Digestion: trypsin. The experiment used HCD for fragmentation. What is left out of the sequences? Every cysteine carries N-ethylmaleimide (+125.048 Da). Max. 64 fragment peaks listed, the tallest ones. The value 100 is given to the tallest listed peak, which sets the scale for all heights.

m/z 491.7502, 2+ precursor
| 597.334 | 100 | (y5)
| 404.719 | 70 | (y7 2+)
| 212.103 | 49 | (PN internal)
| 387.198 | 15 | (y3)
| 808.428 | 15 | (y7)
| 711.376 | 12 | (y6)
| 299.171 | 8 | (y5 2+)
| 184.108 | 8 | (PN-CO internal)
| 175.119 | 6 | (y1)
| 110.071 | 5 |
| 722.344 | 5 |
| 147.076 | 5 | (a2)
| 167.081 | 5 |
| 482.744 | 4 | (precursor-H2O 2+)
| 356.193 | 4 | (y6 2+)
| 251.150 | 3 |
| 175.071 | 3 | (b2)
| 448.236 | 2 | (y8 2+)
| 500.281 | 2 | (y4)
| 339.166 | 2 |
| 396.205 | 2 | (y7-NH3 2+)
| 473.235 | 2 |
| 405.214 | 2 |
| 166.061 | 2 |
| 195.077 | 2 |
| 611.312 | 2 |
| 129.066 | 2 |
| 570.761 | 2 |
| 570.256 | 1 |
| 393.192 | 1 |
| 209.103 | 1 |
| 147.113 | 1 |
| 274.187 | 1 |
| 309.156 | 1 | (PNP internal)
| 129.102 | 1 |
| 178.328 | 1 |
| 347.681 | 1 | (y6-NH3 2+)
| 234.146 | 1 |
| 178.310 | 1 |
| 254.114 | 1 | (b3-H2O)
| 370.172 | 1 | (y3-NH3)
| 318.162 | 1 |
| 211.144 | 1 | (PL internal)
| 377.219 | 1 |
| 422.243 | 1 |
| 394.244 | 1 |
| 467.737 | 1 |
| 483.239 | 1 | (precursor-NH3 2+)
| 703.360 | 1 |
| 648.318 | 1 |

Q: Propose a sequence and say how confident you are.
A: SSPNPLPDR
Chance of being right: 0.99

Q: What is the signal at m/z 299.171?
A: m/z 299.171 is identified as y5 2+, representing the last 5 residues (PLPDR), charge 2+.

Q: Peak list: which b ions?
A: b2.